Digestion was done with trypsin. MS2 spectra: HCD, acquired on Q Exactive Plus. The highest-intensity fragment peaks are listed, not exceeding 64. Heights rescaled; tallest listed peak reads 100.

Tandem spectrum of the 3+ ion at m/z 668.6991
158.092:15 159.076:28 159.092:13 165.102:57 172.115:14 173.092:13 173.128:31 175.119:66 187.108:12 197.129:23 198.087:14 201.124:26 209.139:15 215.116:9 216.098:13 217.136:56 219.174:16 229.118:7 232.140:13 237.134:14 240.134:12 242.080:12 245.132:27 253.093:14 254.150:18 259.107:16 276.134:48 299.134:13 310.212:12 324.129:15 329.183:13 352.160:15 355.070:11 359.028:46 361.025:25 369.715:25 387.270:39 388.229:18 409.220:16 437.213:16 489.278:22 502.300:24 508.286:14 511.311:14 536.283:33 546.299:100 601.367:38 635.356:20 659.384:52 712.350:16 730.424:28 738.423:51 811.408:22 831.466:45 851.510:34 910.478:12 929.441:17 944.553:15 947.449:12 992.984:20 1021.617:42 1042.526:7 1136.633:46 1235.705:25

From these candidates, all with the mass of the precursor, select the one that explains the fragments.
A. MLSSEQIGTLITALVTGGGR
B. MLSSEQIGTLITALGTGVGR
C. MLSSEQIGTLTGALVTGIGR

B, which is MLSSEQIGTLITALGTGVGR. The b and y ions that match come to 9 for A, 11 for B and 5 for C.

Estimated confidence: almost certain
Fragment annotation: 158.09 [y1-NH3] | 175.12 [y1] | 198.09 [GTG-H2O internal] | 215.12 [y2-NH3] | 216.10 [GTG internal] | 217.14 [a2] | 232.14 [y2] | 245.13 [b2] | 329.18 [LGTG internal] | 388.23 [y4] | 489.28 [y5] | 546.30 [y6] | 659.38 [y7] | 730.42 [y8] | 831.47 [y9] | 929.44 [b9-H2O] | 944.55 [y10] | 947.45 [b9] | 1042.53 [b10-H2O]